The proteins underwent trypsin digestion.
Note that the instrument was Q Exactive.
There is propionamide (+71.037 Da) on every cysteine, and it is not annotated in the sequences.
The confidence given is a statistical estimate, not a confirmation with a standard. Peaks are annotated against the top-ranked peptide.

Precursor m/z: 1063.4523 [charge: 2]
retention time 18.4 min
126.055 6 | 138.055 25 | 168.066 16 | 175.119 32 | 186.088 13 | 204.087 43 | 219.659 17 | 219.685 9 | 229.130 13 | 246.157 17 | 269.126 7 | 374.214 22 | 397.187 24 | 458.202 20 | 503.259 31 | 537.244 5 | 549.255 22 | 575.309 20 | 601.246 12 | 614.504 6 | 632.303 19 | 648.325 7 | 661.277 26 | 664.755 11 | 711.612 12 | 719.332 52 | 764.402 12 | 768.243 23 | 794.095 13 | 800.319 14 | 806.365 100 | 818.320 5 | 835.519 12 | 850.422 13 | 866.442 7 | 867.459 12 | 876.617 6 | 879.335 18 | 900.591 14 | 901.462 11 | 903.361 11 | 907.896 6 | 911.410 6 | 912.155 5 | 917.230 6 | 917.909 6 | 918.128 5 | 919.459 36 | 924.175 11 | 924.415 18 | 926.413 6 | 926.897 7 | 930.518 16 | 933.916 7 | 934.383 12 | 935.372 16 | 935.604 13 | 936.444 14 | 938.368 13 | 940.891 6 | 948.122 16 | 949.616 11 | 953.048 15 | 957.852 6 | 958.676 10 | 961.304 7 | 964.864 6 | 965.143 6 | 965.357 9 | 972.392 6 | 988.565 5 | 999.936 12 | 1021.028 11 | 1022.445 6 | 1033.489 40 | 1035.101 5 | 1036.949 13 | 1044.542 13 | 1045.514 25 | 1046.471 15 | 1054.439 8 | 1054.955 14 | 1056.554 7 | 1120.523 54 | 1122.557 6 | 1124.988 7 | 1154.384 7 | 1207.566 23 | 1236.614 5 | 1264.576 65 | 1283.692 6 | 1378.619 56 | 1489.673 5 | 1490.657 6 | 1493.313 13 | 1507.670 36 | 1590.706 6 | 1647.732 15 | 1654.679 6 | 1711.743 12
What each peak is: 175.119 y1, 246.157 y2, 374.214 y3, 503.259 y4, 632.303 y5, 719.332 y6, 806.365 y7, 919.459 y8, 1033.489 y9, 1120.523 y10, 1207.566 y11, 1264.576 y12, 1378.619 y13, 1507.670 y14, 1654.679 y15, 1711.743 y16, 186.088 b3, 229.130 y2-NH3, 1489.673 y14-H2O, 1490.657 y14-NH3, 1590.706 y15-CH4SO, 1647.732 y16-CH4SO, 926.897 y18-NH3²⁺, 397.187 b6-H2O, 601.246 b8-H2O, 1054.439 prec-H2O²⁺, 1054.955 prec-NH3²⁺
Peptide call: GAGAGTGM[Oxidation]ENGSSNLSSEEQAR (near certain, 99%)
Modifications: oxidation on M8
Elemental formula: C80H132N28O38S
Calculated mass: 2124.8978 Da
Cleavages seen: 17 of 21
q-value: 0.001
Peptide ends: one end was not made by the enzyme
Order not shown by the fragments: G1-G3, A4-T6